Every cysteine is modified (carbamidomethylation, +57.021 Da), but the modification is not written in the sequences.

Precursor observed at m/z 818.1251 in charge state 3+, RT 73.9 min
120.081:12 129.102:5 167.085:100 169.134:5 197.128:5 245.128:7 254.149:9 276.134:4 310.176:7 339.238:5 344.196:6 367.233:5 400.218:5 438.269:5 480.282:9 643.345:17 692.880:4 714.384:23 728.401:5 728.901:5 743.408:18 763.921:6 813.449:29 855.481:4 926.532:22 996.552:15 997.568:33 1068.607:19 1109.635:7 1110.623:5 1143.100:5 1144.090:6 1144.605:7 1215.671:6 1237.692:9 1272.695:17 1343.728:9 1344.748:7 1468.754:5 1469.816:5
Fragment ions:
120.081: immonium F
129.102: y1-H2O
169.134: internal-VP-CO
197.128: internal-VP
245.128: internal-PF
254.149: internal-PVG
276.134: internal-AGF
310.176: y2
344.196: internal-PFV
367.233: internal-PVGI
400.218: b4
438.269: internal-PVGIA
480.282: y4
643.345: y5
692.880: b14 2+
714.384: y6
728.401: b15 2+
728.901: b15 2+ isotope
743.408: b7
763.921: b16 2+
813.449: y7
855.481: y17 2+
926.532: y8
996.552: b10
997.568: y9
1068.607: y10
1109.635: b11
1215.671: y11
1237.692: b13
1272.695: y12
1343.728: y13
Proposed peptide: AKEAPFVPVGIAGFAAIVAYGLYK
Chance of being right: 0.99
Modified residues: none | Elemental formula: C120H182N26O29 | Calculated mass: 2451.3566 Da | Precursor mass error: -1.3 ppm | Share of listed intensity explained: 70% | Backbone bonds with an ion: 14 of 23 | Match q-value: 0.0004 | Protein match: HIG1 domain family member 1A, mitochondrial (HIGD1A, Q9Y241) | Precursor neutral mass: 2451.353 Da | Residues the ladder does not order: A1-A4, P5-V7, P8-G10, G21-L22, Y23-K24

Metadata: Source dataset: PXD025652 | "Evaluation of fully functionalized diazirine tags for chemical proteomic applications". Species: Homo sapiens. Protease for the digest: trypsin. Setup: Orbitrap Fusion Lumos, HCD.